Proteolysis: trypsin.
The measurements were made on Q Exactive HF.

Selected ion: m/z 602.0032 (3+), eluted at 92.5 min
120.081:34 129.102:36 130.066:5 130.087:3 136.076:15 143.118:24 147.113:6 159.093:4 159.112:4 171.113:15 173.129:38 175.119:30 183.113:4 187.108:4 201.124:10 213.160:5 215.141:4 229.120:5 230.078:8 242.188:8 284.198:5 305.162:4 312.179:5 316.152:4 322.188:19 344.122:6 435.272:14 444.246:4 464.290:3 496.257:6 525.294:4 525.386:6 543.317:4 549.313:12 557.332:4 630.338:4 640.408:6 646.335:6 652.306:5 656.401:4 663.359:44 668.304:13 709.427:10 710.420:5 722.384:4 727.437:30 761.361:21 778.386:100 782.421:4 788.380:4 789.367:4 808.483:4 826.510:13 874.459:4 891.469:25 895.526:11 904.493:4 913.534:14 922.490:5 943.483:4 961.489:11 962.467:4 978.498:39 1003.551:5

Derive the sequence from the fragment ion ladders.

The precursor at m/z 602.0032 with charge 3+ has a neutral mass of 1802.988 Da.

Series: y; read from: C-terminus; start: water plus a proton (19.018):
y1 175.119: +156.101 = R
y2 322.188: +147.069 = F
y3 435.272: +113.084 = L/I
y4 549.313: +114.041 = N
y5 663.359: +114.046 = N
y6 778.386: +115.027 = D
y7 891.469: +113.083 = L/I
y8 978.498: +87.029 = S
Intact peptide (MH+) less the final y ion: 825.50 = an open gap

b series, read from the N-terminus, beginning at a proton (1.007):
b2 171.113: +170.106 = a gap that could be A + V, or G + L/I
b3 284.198: +113.085 = L/I
b ion 640.408: +356.210 = an open gap
b ion 727.437: +87.029 = S
b ion 826.510: +99.073 = V
b ion 913.534: +87.024 = S

Together the steps give [gap 170.106]L[gap 356.210]SVSLDNNLFR, with each open stretch written as its mass. I and L are not distinguished.

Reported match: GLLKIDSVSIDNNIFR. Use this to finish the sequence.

Gap 170.106 -> GL (170.106)
Gap 356.210 -> KID (356.206)
The peptide's calculated mass is 1802.989 Da.

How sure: 99%
Interpreted peaks: y1+ (175.119); y2+ (322.188); y3+ (435.272); y4+ (549.313); y5+ (663.359); y6+ (778.386); y7+ (891.469); y8+ (978.498); b2+ (171.113); b3+ (284.198); b6+ (640.408); b7+ (727.437); b8+ (826.510); b9+ (913.534); y2-NH3+ (305.162); y5-NH3+ (646.335); y6-NH3+ (761.361); b7-H2O+ (709.427); b9-H2O+ (895.526); a2+ (143.118); internal SV-CO (159.112); internal SI-CO (173.129); internal SI-H2O (183.113); internal SV (187.108); internal SI (201.124); internal ID (229.120); internal DN (230.078); internal LK (242.188); internal IDS (316.152); internal DNN (344.122); internal KIDS (444.246); Imm-F (120.081)